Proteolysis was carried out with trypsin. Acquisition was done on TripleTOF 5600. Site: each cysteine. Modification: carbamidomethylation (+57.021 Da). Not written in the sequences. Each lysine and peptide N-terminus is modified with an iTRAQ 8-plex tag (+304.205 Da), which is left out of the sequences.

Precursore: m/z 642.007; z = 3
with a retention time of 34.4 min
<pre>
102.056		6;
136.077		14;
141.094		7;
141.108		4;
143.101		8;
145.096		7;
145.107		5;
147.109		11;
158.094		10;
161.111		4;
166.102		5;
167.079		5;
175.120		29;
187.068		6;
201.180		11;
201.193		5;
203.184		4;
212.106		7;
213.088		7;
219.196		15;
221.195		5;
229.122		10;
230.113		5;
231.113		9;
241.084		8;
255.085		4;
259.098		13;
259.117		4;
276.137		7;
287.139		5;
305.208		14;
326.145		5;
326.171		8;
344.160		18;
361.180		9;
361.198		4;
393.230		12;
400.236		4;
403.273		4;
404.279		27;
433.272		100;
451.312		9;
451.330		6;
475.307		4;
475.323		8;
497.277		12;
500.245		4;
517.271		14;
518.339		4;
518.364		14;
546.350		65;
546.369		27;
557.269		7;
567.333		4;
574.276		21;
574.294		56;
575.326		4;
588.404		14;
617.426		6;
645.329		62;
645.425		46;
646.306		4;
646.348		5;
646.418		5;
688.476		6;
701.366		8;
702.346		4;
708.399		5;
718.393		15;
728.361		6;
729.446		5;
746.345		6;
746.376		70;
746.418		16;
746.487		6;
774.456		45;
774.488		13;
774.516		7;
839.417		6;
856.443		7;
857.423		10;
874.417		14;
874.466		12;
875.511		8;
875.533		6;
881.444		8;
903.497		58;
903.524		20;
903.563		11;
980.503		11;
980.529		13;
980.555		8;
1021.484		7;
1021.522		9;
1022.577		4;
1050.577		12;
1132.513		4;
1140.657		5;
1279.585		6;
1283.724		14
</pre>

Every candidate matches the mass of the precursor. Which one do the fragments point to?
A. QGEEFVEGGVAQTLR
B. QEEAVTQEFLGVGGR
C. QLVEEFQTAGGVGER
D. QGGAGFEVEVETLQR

Answer: C (QLVEEFQTAGGVGER). Matching the b and y ions to the spectrum gives 3 for A, 3 for B, 14 for C and 5 for D.

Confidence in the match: confident
Matched peaks: b1 (433.272) | y8 (746.376) | b2 (546.350) | y7 (645.329) | b5 (903.497) | y6 (574.294) | b3 (645.425) | b4 (774.456) | y1 (175.120) | y3-NH3 (344.160) | a2 (518.364) | y5 (517.271) | b6 (1050.577) | y9-NH3 (857.423) | y1-NH3 (158.094) | y10 (1021.522) | y3 (361.180) | a5 (875.511) | y6-NH3 (557.269) | y9-H2O (856.443) | imm(E) (102.056) | y12 (1279.585) | y8-H2O (728.361) | a3 (617.426) | internal QT (230.113) | y2-NH3 (287.139) | a6 (1022.577) | y5-NH3 (500.245)